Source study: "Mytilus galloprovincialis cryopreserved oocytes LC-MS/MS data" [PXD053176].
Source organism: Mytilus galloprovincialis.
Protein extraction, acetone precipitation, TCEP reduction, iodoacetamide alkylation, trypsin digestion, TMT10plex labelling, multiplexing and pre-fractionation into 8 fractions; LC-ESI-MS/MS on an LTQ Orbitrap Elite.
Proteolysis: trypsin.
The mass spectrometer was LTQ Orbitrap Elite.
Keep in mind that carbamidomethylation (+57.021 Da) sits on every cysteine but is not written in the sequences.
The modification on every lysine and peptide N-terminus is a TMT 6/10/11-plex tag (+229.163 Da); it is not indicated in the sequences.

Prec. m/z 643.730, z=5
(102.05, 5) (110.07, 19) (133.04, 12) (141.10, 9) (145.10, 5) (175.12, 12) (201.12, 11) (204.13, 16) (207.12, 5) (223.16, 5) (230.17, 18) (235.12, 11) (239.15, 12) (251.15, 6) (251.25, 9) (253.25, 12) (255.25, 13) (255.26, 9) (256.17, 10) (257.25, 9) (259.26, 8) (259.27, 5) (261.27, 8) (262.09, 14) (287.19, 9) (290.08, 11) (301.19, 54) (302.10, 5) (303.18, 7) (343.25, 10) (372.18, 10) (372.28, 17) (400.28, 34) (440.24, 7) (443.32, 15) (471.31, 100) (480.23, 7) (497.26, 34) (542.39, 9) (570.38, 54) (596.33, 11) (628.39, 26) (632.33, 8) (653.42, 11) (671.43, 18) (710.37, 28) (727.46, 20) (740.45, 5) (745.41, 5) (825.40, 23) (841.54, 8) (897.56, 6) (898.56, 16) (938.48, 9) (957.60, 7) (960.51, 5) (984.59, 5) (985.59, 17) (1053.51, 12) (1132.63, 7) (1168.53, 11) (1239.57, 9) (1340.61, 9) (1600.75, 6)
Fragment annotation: 102.05 (Imm-E), 110.07 (Imm-H), 133.04 (Imm-C(cam)), 175.12 (y1+), 201.12 (internal VT), 207.12 (internal PH-CO), 223.16 (internal HL-CO), 230.17 (tag ion), 235.12 (internal PH), 251.15 (internal HL), 262.09 (internal TC), 287.19 (b1+), 290.08 (internal CE), 302.10 (internal ADD), 303.18 (y2+), 372.18 (internal PHH), 372.28 (a2+), 400.28 (b2+), 440.24 (y3+), 443.32 (a3+), 471.31 (b3+), 480.23 (y4-NH3+), 497.26 (y4+), 542.39 (a4+), 570.38 (b4+), 596.33 (y5+), 632.33 (internal PHHLF), 653.42 (b5-H2O+), 671.43 (b5+), 710.37 (y6+), 745.41 (internal PHHLFL), 825.40 (y7+), 938.48 (y8+), 960.51 (b7+), 1053.51 (y9+), 1168.53 (y10+), 1239.57 (y11+), 1340.61 (y12+)
Best match: GLAVTCEVAPHHLFLTADDLDNVGHQR
How sure: near certain, 99%
Alternatives: -
Modified residues: only the fixed ones | Molecular formula: C137[13C]4H221N40[15N]O43S | Monoisotopic mass: 3213.6192 Da | Source protein: Multifunctional protein CAD (MGAL_10B027327, A0A8B6FPV1) | Species: Mytilus galloprovincialis | Order not shown by the fragments: C6-E7, V8-L15